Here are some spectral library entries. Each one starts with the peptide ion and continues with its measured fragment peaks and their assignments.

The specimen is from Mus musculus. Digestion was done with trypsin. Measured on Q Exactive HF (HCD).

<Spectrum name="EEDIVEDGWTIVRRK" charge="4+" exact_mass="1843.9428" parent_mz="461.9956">
<peakList>
<p mz="101.072" RelativeIntensity="4"/>
<p mz="102.055" RelativeIntensity="48" assignment="a1"/>
<p mz="104.053" RelativeIntensity="4"/>
<p mz="110.072" RelativeIntensity="5"/>
<p mz="120.081" RelativeIntensity="15"/>
<p mz="127.051" RelativeIntensity="2"/>
<p mz="129.103" RelativeIntensity="11" assignment="y1-18"/>
<p mz="130.050" RelativeIntensity="6"/>
<p mz="130.065" RelativeIntensity="8"/>
<p mz="130.086" RelativeIntensity="8" assignment="y1-17"/>
<p mz="132.081" RelativeIntensity="4"/>
<p mz="136.076" RelativeIntensity="19"/>
<p mz="145.061" RelativeIntensity="2" assignment="int. DG-28"/>
<p mz="147.113" RelativeIntensity="13" assignment="y1"/>
<p mz="157.134" RelativeIntensity="4"/>
<p mz="159.077" RelativeIntensity="2"/>
<p mz="159.092" RelativeIntensity="18" assignment="imm. W"/>
<p mz="167.056" RelativeIntensity="2"/>
<p mz="173.056" RelativeIntensity="2" assignment="int. DG"/>
<p mz="175.119" RelativeIntensity="6"/>
<p mz="183.113" RelativeIntensity="3"/>
<p mz="185.165" RelativeIntensity="9" assignment="int. IV-28"/>
<p mz="199.071" RelativeIntensity="5"/>
<p mz="201.123" RelativeIntensity="27" assignment="int. DI-28"/>
<p mz="213.160" RelativeIntensity="10" assignment="int. IV"/>
<p mz="215.139" RelativeIntensity="3" assignment="int. TI"/>
<p mz="216.113" RelativeIntensity="4" assignment="int. GW-28"/>
<p mz="221.103" RelativeIntensity="4"/>
<p mz="227.066" RelativeIntensity="10" assignment="int. ED-18"/>
<p mz="229.118" RelativeIntensity="16" assignment="int. DI"/>
<p mz="230.108" RelativeIntensity="2"/>
<p mz="241.082" RelativeIntensity="17" assignment="b2-18"/>
<p mz="244.108" RelativeIntensity="5" assignment="int. GW"/>
<p mz="245.076" RelativeIntensity="6" assignment="int. ED"/>
<p mz="259.092" RelativeIntensity="5" assignment="b2"/>
<p mz="260.105" RelativeIntensity="5"/>
<p mz="270.637" RelativeIntensity="4"/>
<p mz="288.083" RelativeIntensity="5"/>
<p mz="305.695" RelativeIntensity="3"/>
<p mz="322.714" RelativeIntensity="9"/>
<p mz="336.239" RelativeIntensity="6" assignment="y5^2+"/>
<p mz="341.021" RelativeIntensity="4"/>
<p mz="356.109" RelativeIntensity="41" assignment="b3-18"/>
<p mz="358.161" RelativeIntensity="4" assignment="int. EDI"/>
<p mz="359.029" RelativeIntensity="23"/>
<p mz="374.120" RelativeIntensity="43" assignment="b3"/>
<p mz="378.249" RelativeIntensity="4" assignment="y6-17^2+"/>
<p mz="386.707" RelativeIntensity="2"/>
<p mz="386.761" RelativeIntensity="46" assignment="y6^2+"/>
<p mz="415.752" RelativeIntensity="7"/>
<p mz="423.187" RelativeIntensity="2"/>
<p mz="424.163" RelativeIntensity="4"/>
<p mz="429.090" RelativeIntensity="25"/>
<p mz="441.198" RelativeIntensity="39"/>
<p mz="442.185" RelativeIntensity="5"/>
<p mz="444.265" RelativeIntensity="35"/>
<p mz="445.119" RelativeIntensity="4"/>
<p mz="450.756" RelativeIntensity="4"/>
<p mz="459.210" RelativeIntensity="17" assignment="a4"/>
<p mz="460.206" RelativeIntensity="5"/>
<p mz="469.192" RelativeIntensity="15" assignment="b4-18"/>
<p mz="471.285" RelativeIntensity="4" assignment="y7-17^2+"/>
<p mz="473.188" RelativeIntensity="4"/>
<p mz="479.802" RelativeIntensity="25" assignment="y7^2+"/>
<p mz="487.203" RelativeIntensity="30" assignment="b4"/>
<p mz="492.774" RelativeIntensity="4"/>
<p mz="499.306" RelativeIntensity="4" assignment="y8-18^2+"/>
<p mz="499.800" RelativeIntensity="13" assignment="y8-17^2+"/>
<p mz="501.778" RelativeIntensity="34"/>
<p mz="507.300" RelativeIntensity="2"/>
<p mz="508.313" RelativeIntensity="85" assignment="y8^2+"/>
<p mz="541.359" RelativeIntensity="5" assignment="y4-17"/>
<p mz="548.298" RelativeIntensity="7"/>
<p mz="555.821" RelativeIntensity="7"/>
<p mz="556.821" RelativeIntensity="11" assignment="y9-18^2+"/>
<p mz="557.301" RelativeIntensity="28"/>
<p mz="558.285" RelativeIntensity="7"/>
<p mz="565.826" RelativeIntensity="100" assignment="y9^2+"/>
<p mz="566.816" RelativeIntensity="26"/>
<p mz="567.305" RelativeIntensity="7"/>
<p mz="586.272" RelativeIntensity="8" assignment="b5"/>
<p mz="600.326" RelativeIntensity="4"/>
<p mz="609.380" RelativeIntensity="4"/>
<p mz="610.383" RelativeIntensity="9"/>
<p mz="612.328" RelativeIntensity="6"/>
<p mz="612.835" RelativeIntensity="8"/>
<p mz="621.343" RelativeIntensity="62" assignment="y10-18^2+"/>
<p mz="630.348" RelativeIntensity="83" assignment="y10^2+"/>
<p mz="637.352" RelativeIntensity="2"/>
<p mz="654.439" RelativeIntensity="4" assignment="y5-17"/>
<p mz="679.880" RelativeIntensity="6" assignment="y11^2+"/>
<p mz="696.363" RelativeIntensity="4"/>
<p mz="709.452" RelativeIntensity="2"/>
<p mz="710.452" RelativeIntensity="5"/>
<p mz="734.463" RelativeIntensity="6"/>
<p mz="755.493" RelativeIntensity="7" assignment="y6-17"/>
<p mz="763.447" RelativeIntensity="2"/>
<p mz="786.417" RelativeIntensity="10"/>
<p mz="811.369" RelativeIntensity="4"/>
<p mz="899.492" RelativeIntensity="2"/>
</peakList>
</Spectrum>
Confidence in the match: firm, 99%

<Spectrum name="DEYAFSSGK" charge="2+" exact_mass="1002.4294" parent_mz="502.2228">
<peakList>
<p mz="101.072" RelativeIntensity="11"/>
<p mz="101.108" RelativeIntensity="3" assignment="imm. K"/>
<p mz="102.056" RelativeIntensity="25" assignment="imm. E"/>
<p mz="104.054" RelativeIntensity="4"/>
<p mz="110.072" RelativeIntensity="49"/>
<p mz="112.087" RelativeIntensity="3"/>
<p mz="113.071" RelativeIntensity="3"/>
<p mz="115.087" RelativeIntensity="4"/>
<p mz="120.081" RelativeIntensity="30" assignment="imm. F"/>
<p mz="129.066" RelativeIntensity="3"/>
<p mz="129.102" RelativeIntensity="61" assignment="y1-18"/>
<p mz="129.113" RelativeIntensity="4"/>
<p mz="130.086" RelativeIntensity="38" assignment="y1-17"/>
<p mz="136.076" RelativeIntensity="100" assignment="imm. Y"/>
<p mz="141.103" RelativeIntensity="3"/>
<p mz="143.082" RelativeIntensity="9"/>
<p mz="143.118" RelativeIntensity="3"/>
<p mz="147.113" RelativeIntensity="49" assignment="y1"/>
<p mz="155.082" RelativeIntensity="3"/>
<p mz="157.061" RelativeIntensity="3"/>
<p mz="159.113" RelativeIntensity="9"/>
<p mz="171.149" RelativeIntensity="5"/>
<p mz="173.093" RelativeIntensity="3"/>
<p mz="173.129" RelativeIntensity="4"/>
<p mz="175.120" RelativeIntensity="9"/>
<p mz="181.061" RelativeIntensity="25"/>
<p mz="183.114" RelativeIntensity="5"/>
<p mz="185.056" RelativeIntensity="3"/>
<p mz="185.167" RelativeIntensity="3"/>
<p mz="186.125" RelativeIntensity="8" assignment="y2-18"/>
<p mz="187.145" RelativeIntensity="4"/>
<p mz="191.085" RelativeIntensity="3"/>
<p mz="197.128" RelativeIntensity="3"/>
<p mz="199.073" RelativeIntensity="18"/>
<p mz="200.140" RelativeIntensity="9"/>
<p mz="201.124" RelativeIntensity="8"/>
<p mz="204.134" RelativeIntensity="19" assignment="y2"/>
<p mz="207.113" RelativeIntensity="9" assignment="int. YA-28"/>
<p mz="213.160" RelativeIntensity="3"/>
<p mz="215.139" RelativeIntensity="3"/>
<p mz="217.082" RelativeIntensity="83" assignment="a2"/>
<p mz="225.098" RelativeIntensity="3"/>
<p mz="228.134" RelativeIntensity="3"/>
<p mz="235.109" RelativeIntensity="10" assignment="int. YA"/>
<p mz="240.135" RelativeIntensity="3"/>
<p mz="243.134" RelativeIntensity="4"/>
<p mz="244.165" RelativeIntensity="3"/>
<p mz="245.077" RelativeIntensity="61" assignment="b2"/>
<p mz="247.107" RelativeIntensity="3"/>
<p mz="258.146" RelativeIntensity="4"/>
<p mz="260.196" RelativeIntensity="22"/>
<p mz="291.166" RelativeIntensity="19" assignment="y3"/>
<p mz="299.062" RelativeIntensity="3"/>
<p mz="301.916" RelativeIntensity="5"/>
<p mz="316.151" RelativeIntensity="3"/>
<p mz="378.199" RelativeIntensity="35" assignment="y4"/>
<p mz="407.940" RelativeIntensity="2"/>
<p mz="408.141" RelativeIntensity="7" assignment="b3"/>
<p mz="412.885" RelativeIntensity="3"/>
<p mz="431.884" RelativeIntensity="8"/>
<p mz="455.566" RelativeIntensity="9"/>
<p mz="459.906" RelativeIntensity="4"/>
<p mz="474.289" RelativeIntensity="9"/>
<p mz="477.247" RelativeIntensity="3"/>
<p mz="480.293" RelativeIntensity="5"/>
<p mz="483.587" RelativeIntensity="3"/>
<p mz="485.268" RelativeIntensity="3"/>
<p mz="490.587" RelativeIntensity="4"/>
<p mz="492.771" RelativeIntensity="4"/>
<p mz="494.269" RelativeIntensity="2"/>
<p mz="496.260" RelativeIntensity="8"/>
<p mz="496.590" RelativeIntensity="9"/>
<p mz="496.925" RelativeIntensity="9"/>
<p mz="512.775" RelativeIntensity="3"/>
<p mz="518.314" RelativeIntensity="4"/>
<p mz="525.268" RelativeIntensity="52" assignment="y5"/>
<p mz="576.338" RelativeIntensity="3"/>
<p mz="579.303" RelativeIntensity="3"/>
<p mz="583.277" RelativeIntensity="3"/>
<p mz="596.304" RelativeIntensity="61" assignment="y6"/>
<p mz="599.302" RelativeIntensity="2"/>
<p mz="603.289" RelativeIntensity="3"/>
<p mz="611.802" RelativeIntensity="3"/>
<p mz="617.348" RelativeIntensity="4"/>
<p mz="627.337" RelativeIntensity="4"/>
<p mz="647.318" RelativeIntensity="11"/>
<p mz="661.320" RelativeIntensity="4"/>
<p mz="661.834" RelativeIntensity="5"/>
<p mz="676.351" RelativeIntensity="3"/>
<p mz="682.844" RelativeIntensity="12"/>
<p mz="684.854" RelativeIntensity="7"/>
<p mz="695.857" RelativeIntensity="3"/>
<p mz="696.850" RelativeIntensity="5"/>
<p mz="701.338" RelativeIntensity="3"/>
<p mz="703.866" RelativeIntensity="5"/>
<p mz="728.445" RelativeIntensity="3"/>
<p mz="742.366" RelativeIntensity="3"/>
<p mz="759.367" RelativeIntensity="63" assignment="y7"/>
<p mz="774.426" RelativeIntensity="4"/>
<p mz="934.458" RelativeIntensity="3"/>
</peakList>
</Spectrum>
Confidence in the match: firm, 99%